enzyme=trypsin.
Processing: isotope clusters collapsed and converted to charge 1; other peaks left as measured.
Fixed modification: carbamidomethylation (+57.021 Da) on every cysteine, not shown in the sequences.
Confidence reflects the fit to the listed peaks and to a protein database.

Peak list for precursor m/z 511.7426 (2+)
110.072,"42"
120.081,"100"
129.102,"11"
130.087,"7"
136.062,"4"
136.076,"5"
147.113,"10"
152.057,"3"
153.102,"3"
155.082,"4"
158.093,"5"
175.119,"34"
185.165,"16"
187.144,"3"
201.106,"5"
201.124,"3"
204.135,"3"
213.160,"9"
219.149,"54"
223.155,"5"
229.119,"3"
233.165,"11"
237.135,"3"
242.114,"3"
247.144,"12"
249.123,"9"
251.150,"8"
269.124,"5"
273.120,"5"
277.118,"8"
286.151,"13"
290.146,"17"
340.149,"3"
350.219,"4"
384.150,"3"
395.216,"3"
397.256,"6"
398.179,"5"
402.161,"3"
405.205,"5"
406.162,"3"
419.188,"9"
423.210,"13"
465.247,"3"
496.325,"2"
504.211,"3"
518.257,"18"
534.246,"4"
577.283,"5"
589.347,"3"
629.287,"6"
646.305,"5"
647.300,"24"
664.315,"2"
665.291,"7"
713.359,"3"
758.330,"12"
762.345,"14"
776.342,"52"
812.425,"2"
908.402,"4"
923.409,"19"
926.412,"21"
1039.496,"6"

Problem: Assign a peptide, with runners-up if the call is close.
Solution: {"VFEEVEDR": "very high, 99%"}

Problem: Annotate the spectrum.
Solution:
120.081 → Imm-F
158.093 → y1-NH3
175.119 → y1
201.124 → internal EV-CO
219.149 → a2
229.119 → internal EV
247.144 → b2
249.123 → internal FE-CO
273.120 → y2-NH3
277.118 → internal FE
290.146 → y2
402.161 → y3-NH3
406.162 → internal FEE
419.188 → y3
518.257 → y4
629.287 → y5-H2O
647.300 → y5
758.330 → y6-H2O
776.342 → y6
923.409 → y7

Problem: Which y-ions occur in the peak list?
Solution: y1, y2, y3, y4, y5, y6 and y7.

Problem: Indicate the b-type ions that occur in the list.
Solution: b2.

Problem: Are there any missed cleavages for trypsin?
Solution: No, none.

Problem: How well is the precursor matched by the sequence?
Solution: Calc. m/z 511.7431, error -1.0 ppm.